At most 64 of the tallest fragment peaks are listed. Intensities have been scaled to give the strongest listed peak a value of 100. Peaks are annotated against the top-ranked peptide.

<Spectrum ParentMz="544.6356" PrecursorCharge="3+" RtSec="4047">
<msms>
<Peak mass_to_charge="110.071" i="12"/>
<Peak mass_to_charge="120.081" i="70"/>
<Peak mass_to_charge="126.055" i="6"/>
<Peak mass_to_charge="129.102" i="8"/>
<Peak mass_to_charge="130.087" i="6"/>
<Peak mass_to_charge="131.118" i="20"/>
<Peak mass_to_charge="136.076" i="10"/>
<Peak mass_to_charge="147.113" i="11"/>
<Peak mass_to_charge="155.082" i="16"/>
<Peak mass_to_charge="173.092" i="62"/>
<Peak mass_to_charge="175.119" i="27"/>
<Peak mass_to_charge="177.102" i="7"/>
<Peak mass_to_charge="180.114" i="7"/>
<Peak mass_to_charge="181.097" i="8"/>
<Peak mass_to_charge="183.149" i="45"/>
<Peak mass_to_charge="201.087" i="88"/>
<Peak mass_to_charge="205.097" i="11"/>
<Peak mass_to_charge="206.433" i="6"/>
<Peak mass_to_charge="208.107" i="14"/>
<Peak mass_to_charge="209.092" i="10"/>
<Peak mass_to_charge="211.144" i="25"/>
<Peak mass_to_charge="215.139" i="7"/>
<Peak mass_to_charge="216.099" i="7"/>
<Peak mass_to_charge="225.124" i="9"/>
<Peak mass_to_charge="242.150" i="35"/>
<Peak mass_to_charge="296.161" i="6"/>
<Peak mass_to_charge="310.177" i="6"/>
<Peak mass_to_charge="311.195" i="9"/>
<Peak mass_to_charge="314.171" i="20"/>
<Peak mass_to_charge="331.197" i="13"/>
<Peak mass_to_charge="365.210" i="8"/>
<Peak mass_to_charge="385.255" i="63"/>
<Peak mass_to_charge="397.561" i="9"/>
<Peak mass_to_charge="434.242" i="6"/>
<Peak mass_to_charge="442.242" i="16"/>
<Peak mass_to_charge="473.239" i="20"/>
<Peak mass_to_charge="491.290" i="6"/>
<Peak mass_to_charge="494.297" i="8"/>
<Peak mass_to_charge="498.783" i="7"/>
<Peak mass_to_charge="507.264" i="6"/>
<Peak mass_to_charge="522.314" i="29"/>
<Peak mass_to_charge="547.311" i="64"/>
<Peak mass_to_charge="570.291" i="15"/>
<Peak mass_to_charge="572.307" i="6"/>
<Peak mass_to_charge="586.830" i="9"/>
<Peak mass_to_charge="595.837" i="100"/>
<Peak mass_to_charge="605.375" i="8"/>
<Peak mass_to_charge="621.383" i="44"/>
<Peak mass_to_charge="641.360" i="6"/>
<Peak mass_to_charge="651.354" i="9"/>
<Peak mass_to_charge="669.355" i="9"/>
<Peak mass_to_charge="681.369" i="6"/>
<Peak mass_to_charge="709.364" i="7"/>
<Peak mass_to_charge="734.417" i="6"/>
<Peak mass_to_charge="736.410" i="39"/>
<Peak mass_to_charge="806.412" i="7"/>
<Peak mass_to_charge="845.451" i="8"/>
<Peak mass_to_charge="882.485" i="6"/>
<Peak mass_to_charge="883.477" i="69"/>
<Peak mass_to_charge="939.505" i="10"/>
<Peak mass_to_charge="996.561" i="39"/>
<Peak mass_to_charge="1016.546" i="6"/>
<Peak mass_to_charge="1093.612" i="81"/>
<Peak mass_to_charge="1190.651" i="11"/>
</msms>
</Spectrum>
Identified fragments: 175.12 y1; 385.26 y3; 522.31 y4; 621.38 y5; 311.20 y5^2+; 736.41 y6; 883.48 y7; 442.24 y7^2+; 996.56 y8; 498.78 y8^2+; 1093.61 y9; 547.31 y9^2+; 595.84 y10^2+; 201.09 b2; 314.17 b3; 586.83 y10-H2O^2+; 651.35 y11-NH3^2+; 296.16 b3-H2O; 173.09 a2; 183.15 int(PL-CO); 211.14 int(PL); 242.15 int(LQ); 473.24 int(PLFD); 570.29 int(PPLFD); 572.31 int(PLFDV); 709.36 int(PLFDVH); 110.07 immonium H; 120.08 immonium F
Ranking:
* AELQPPLFDVHPLR (confidence 0.99)
Modifications: none | Molecular formula: C76H118N20O20 | Intensity explained: 77% | Bond coverage: 11 of 13 | Precursor neutral mass: 1630.885 Da | Residues whose order the peaks leave open: A1-E2, P12-L13

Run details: Sample from Homo sapiens. The sample: clinical group: histologically normal; time: adult; material: B cells; extract: basic reversed-phase peptide fractionation; method: basic reversed-phase fractionation, LTQ Orbitrap Elite; fraction: 19. Fragmentation mode: HCD.